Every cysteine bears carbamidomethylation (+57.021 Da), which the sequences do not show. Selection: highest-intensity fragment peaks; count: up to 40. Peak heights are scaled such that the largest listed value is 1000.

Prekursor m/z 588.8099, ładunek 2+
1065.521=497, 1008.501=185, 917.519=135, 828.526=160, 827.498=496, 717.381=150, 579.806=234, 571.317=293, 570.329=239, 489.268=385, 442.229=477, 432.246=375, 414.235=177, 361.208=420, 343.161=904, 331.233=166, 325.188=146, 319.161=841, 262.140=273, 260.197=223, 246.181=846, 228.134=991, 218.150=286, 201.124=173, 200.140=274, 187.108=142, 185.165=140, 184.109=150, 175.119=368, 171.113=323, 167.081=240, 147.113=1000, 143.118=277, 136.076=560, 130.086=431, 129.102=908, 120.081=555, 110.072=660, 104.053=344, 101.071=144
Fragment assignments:
- 147.113: y1
- 129.102: y1-18
- 130.086: y1-17
- 104.053: imm(M)
- 218.150: y2
- 200.140: y2-18
- 579.806: p-18(2+)
- 201.124: y2-17
- 331.233: y3
- 101.071: a1
- 917.519: y8
Top hit: QMMENLVIAK
Reliability: 0.90
Alternatives: none in contention
Modified residues: none
Explained intensity: 26%
Bond coverage: 4 of 9
Order not fixed by the main ion series: Q1-M2, M3-V7

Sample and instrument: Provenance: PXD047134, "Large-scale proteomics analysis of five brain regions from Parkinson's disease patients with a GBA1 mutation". Taxon: Homo sapiens. The sample: material: brain tissue; clinical group: idiopathic Parkinson's disease. Protease: trypsin. Spectra were acquired by HCD fragmentation; the instrument was Q Exactive HF.